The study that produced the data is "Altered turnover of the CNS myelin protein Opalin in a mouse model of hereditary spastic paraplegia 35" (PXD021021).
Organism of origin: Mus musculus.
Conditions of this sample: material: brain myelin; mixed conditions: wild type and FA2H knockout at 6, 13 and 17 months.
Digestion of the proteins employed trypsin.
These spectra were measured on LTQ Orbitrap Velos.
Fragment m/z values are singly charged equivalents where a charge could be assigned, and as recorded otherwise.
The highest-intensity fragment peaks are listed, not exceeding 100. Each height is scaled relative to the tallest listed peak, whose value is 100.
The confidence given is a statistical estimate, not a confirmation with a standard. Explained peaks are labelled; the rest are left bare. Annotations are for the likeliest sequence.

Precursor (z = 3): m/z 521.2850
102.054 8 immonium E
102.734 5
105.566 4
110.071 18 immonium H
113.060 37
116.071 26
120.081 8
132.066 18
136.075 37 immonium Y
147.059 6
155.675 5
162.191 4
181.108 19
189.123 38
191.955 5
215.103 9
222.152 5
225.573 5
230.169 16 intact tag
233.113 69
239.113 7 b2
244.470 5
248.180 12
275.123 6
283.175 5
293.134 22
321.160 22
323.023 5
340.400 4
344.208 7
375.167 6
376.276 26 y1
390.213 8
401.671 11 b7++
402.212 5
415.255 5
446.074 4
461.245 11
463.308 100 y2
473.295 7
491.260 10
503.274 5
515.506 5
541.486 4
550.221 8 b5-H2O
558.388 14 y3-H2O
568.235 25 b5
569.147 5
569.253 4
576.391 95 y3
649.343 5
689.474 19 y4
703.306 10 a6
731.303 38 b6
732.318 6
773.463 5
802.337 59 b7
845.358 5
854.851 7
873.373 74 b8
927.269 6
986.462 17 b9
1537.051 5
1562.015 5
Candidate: HTAEEYAALLSK[+229.1629]
Certainty: 99%
Modified residues: a TMT 6/10/11-plex tag on K12; Molecular formula: C67[13C]4H113N16[15N]O22; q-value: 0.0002; Protein's organism: Mus musculus; Precursor neutral mass: 1560.833 Da; Order taken from the database: H1-T2, A3-E5